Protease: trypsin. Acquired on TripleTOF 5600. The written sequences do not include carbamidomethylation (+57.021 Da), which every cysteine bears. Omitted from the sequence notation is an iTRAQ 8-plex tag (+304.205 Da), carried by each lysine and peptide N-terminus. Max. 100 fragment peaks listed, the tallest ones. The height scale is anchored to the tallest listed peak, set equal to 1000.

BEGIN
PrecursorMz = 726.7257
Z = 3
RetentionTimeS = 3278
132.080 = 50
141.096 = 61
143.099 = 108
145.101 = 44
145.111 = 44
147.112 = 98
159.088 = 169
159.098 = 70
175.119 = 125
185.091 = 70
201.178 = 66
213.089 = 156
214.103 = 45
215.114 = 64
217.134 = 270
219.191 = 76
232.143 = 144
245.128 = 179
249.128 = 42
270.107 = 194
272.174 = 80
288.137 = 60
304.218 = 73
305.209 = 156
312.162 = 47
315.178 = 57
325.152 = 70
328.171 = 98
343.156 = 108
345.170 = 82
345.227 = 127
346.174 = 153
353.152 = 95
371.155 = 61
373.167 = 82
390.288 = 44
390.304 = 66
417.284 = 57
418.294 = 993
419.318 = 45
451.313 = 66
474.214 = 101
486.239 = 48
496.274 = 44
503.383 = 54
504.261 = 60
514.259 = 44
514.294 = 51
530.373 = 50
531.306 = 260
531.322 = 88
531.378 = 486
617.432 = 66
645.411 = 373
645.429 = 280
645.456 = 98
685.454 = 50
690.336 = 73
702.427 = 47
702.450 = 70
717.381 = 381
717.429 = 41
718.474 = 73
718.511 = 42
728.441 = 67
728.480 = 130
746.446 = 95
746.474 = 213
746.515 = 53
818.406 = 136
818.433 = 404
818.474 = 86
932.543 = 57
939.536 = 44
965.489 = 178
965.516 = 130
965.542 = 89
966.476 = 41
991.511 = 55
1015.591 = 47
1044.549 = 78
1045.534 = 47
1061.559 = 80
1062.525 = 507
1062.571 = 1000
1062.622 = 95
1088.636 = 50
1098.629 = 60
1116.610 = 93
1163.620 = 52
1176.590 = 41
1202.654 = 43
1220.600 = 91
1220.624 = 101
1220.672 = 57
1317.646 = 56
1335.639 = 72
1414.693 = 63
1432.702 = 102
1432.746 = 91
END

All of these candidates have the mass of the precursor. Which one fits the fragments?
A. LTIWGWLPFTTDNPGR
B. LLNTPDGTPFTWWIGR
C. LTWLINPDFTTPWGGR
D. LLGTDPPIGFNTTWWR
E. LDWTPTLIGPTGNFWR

Pick B, LLNTPDGTPFTWWIGR. Matched b and y fragment ions: 3 for A, 18 for B, 3 for C, 3 for D and 2 for E.

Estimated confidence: secure, 99%
Peak labels:
y1: 175.12
int. PD-CO: 185.09
int. PD: 213.09
y2-NH3: 215.11
int. PF-CO: 217.13
y2: 232.14
int. PF: 245.13
int. PDG: 270.11
int. TW: 288.14
int. WW-CO: 345.17
y3: 345.23
int. TPF: 346.17
int. TPDG: 371.16
int. WW: 373.17
a1: 390.30
b1: 418.29
int. TWW: 474.21
a2: 503.38
y4: 531.31
b2: 531.38
a3: 617.43
b3: 645.43
y5: 717.38
a4: 718.47
b4: 746.47
y6: 818.43
y7: 965.49
b7: 1015.59
y8-H2O: 1044.55
y8-NH3: 1045.53
y8: 1062.57
b8-H2O: 1098.63
b8: 1116.61
y9: 1163.62
y10: 1220.62
y11-H2O: 1317.65
y11: 1335.64
y12-H2O: 1414.69
y12: 1432.70